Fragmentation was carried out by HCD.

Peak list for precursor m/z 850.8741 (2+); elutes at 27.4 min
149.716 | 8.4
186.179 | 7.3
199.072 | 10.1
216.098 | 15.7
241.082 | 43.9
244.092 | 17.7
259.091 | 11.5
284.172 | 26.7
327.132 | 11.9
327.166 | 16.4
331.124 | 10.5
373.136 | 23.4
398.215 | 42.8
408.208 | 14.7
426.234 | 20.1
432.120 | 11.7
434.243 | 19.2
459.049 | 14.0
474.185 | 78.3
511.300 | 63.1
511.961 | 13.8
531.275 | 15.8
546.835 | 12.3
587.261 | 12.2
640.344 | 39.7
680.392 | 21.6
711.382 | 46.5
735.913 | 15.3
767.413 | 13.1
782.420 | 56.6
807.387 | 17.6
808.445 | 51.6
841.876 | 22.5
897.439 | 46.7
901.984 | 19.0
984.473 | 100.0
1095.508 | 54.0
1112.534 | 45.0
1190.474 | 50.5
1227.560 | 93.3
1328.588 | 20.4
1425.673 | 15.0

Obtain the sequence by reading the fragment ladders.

The precursor ion (m/z 850.8741, charge 2+) has a neutral mass of 1699.734 Da.

y series, C-terminal end first, starting from the mass of water plus a proton (19.018):
y2 284.172: +265.154 = possibly H + K (order not shown)
y3 398.215: +114.043 = N
y4 511.300: +113.085 = L/I
y5 640.344: +129.044 = E
y6 711.382: +71.038 = A
y7 782.420: +71.038 = A
y8 897.439: +115.019 = D
y9 984.473: +87.034 = S
y10 1112.534: +128.061 = Q
y11 1227.560: +115.026 = D
y12 1328.588: +101.028 = T
Step from the final y ion to the whole peptide (MH+): 372.15 = possibly W + W

The b series is read from the N-terminus and starts from a proton (1.007):
b2 259.091: +258.084 = possibly E + E
b3 373.136: +114.045 = N
b4 474.185: +101.049 = T

Result: <258.084>NTDQSDAAELN<265.154>, incomplete where a mass is shown. L is written for L/I.

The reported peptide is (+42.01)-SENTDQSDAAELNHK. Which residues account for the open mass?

Gap 258.084 -> (+42.01)-SE (258.085)
Gap 265.154 -> HK (265.154)
Calculated mass 1699.729 Da; observed 1699.734 Da.

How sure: 0.99
Assigned peaks: 284.172 y2, 398.215 y3, 511.300 y4, 640.344 y5, 711.382 y6, 782.420 y7, 897.439 y8, 984.473 y9, 1112.534 y10, 1227.560 y11, 1328.588 y12, 259.091 b2, 373.136 b3, 474.185 b4, 1095.508 y10-NH3, 241.082 b2-H2O, 841.876 p-H2O^2+, 216.098 internal NT, 244.092 internal EN, 331.124 internal NTD